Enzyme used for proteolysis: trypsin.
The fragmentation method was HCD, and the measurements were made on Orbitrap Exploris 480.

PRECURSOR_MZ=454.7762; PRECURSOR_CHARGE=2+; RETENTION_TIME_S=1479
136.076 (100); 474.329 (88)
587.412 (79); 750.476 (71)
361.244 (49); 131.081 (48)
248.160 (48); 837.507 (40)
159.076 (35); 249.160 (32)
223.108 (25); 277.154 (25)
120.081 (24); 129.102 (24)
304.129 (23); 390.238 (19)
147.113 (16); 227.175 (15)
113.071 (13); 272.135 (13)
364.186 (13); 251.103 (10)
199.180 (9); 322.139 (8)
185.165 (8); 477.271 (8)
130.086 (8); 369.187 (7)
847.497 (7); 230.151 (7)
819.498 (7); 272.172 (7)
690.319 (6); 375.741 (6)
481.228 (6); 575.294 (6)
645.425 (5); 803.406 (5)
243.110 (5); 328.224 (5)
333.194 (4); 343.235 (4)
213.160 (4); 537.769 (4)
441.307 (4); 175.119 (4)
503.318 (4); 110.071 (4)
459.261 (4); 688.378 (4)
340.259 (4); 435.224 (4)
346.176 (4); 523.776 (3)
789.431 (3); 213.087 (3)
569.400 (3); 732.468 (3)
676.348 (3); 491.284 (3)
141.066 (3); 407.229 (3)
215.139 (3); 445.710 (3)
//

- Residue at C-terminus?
  That is lysine (K).

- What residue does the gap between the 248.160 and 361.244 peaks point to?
  Measured gap 113.084 versus residue mass 113.084: a match to leucine or isoleucine (L/I).

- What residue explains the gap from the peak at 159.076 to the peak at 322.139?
  The residue mass of tyrosine (Y) is 163.063, which matches the gap of 163.063.

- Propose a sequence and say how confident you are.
    ASYIILTK (secure)

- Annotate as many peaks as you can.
  y1 147.11, y2 248.16, y3 361.24, y4 474.33, y5 587.41, y6 750.48, y6 2+ 375.74, y7 837.51, b2 159.08, b3 322.14, b4 435.22, y1-H2O 129.10, y1-NH3 130.09, y2-H2O 230.15, y3-H2O 343.24, y5-H2O 569.40, y6-H2O 732.47, y7-H2O 819.50, b2-H2O 141.07, b3-H2O 304.13, a2 131.08, a4 407.23, int II-CO 199.18, int LT 215.14, int SY-CO 223.11, int II 227.18, int YI-CO 249.16, int SY 251.10, int YI 277.15, int ILT 328.22, int IIL 340.26, int SYI-H2O 346.18, int SYI 364.19, int YII 390.24, int IILT 441.31, int SYII 477.27, immonium Y 136.08
Likely co-fragmented peptide: FAKPMTLNQWK (3+, m/z 455.24): y2 333.19, y4 575.29, b6 676.35, y5 688.38, b7 789.43